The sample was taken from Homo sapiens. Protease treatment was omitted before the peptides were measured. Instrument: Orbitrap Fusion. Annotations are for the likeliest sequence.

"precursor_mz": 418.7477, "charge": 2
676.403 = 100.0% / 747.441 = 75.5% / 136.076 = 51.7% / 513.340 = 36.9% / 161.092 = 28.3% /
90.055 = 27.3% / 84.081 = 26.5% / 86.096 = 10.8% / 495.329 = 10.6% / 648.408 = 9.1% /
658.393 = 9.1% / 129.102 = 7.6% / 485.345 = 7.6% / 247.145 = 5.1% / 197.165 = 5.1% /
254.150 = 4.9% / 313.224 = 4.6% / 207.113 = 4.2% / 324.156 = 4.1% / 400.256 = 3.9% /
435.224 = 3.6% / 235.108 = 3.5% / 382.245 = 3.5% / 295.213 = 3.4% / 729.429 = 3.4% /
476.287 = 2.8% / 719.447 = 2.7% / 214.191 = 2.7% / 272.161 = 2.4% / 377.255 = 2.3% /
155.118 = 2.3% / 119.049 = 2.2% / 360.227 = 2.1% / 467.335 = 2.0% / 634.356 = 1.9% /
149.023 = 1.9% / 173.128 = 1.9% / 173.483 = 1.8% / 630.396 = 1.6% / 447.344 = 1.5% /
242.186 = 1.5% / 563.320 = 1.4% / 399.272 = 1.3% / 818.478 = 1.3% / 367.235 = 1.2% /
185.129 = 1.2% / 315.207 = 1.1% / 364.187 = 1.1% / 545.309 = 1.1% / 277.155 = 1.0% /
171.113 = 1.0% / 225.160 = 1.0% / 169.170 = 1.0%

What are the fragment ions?
90.055 [y1 +A], 161.092 [y2 +A], 324.156 [y3 +Y], 242.186 [b2 +KL], 313.224 [b3 +A], 400.256 [b4 +S], 513.340 [b5 +I], 676.403 [b6 +Y], 747.441 [b7 +A], 225.160 [b2-17], 295.213 [b3-18], 382.245 [b4-18], 495.329 [b5-18], 658.393 [b6-18], 729.429 [b7-18], 214.191 [a2], 485.345 [a5], 648.408 [a6], 719.447 [a7], 185.129 [LA internal], 207.113 [YA-28 internal], 235.108 [YA internal], 254.150 [LAS-18 internal], 272.161 [LAS internal], 277.155 [IY internal], 364.187 [SIY internal], 435.224 [ASIY internal], 84.081 [imm K-17], 86.096 [imm L/I], 136.076 [imm Y]

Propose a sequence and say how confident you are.
1. KLASIYAA [confident]

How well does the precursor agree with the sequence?
The computed m/z is 418.7475; the error is therefore +0.6 ppm.

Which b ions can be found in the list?
b2, b3, b4, b5, b6 and b7.

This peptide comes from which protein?
Tetratricopeptide repeat protein 19, mitochondrial (TTC19, Q6DKK2), residues 184 to 191.

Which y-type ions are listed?
y1, y2 and y3.